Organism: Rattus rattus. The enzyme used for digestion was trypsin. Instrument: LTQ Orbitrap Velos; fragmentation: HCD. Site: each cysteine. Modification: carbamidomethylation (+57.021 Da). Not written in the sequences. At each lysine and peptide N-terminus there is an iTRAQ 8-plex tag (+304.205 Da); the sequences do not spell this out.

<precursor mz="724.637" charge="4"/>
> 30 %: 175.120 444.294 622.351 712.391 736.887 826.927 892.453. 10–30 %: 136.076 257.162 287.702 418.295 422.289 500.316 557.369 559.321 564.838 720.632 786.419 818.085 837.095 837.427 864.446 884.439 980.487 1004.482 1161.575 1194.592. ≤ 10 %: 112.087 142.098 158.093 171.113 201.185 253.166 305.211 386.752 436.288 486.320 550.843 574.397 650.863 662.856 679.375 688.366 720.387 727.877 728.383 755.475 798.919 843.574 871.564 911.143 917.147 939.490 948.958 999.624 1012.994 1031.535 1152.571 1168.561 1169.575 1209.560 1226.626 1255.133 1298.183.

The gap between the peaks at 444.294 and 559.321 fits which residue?
Here the gap is 115.027, a match for aspartate (D) with its residue mass of 115.027.

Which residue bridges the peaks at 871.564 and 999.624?
gap=128.060; residue=glutamine (Q); residue mass=128.059

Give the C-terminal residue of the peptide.
R, arginine.

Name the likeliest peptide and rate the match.
IRPTVQEDGGDVIYRGFEDGIVR (confidence 99%)

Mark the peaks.
y1 175.120, y4 444.294, y5 559.321, y6 688.366, y8 892.453, y11(2+) 662.856, y12(2+) 712.391, y15(2+) 826.927, y16(2+) 884.439, y17(2+) 948.958, y18(2+) 1012.994, y21(2+) 1161.575, b1 418.295, b2 574.397, b2(2+) 287.702, b4(2+) 386.752, b5 871.564, b5(2+) 436.288, b6 999.624, b6(2+) 500.316, b7(2+) 564.838, b8(2+) 622.351, b9(2+) 650.863, b10(2+) 679.375, b11(2+) 736.887, b12(2+) 786.419, b19(2+) 1226.626, b19(3+) 818.085, b20(2+) 1255.133, b20(3+) 837.095, y1-NH3 158.093, y2-NH3 257.162, y9-NH3 1031.535, y10-NH3 1194.592, y18-NH3(2+) 1004.482, y21-H2O(2+) 1152.571, b2-NH3 557.369, b4-NH3 755.475, b11-H2O(2+) 727.877, b11-NH3(2+) 728.383, a5 843.574, p-NH3(4+) 720.387, internal-GI 171.113, imm. R-NH3 112.087, imm. Y 136.076, cleaved tag 305.211, p-NH3(4+) isotope 720.632, b20(3+) isotope 837.427

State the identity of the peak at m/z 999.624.
Identity of m/z 999.624: b6 - the first 6 residues (IRPTVQ), charge 1+.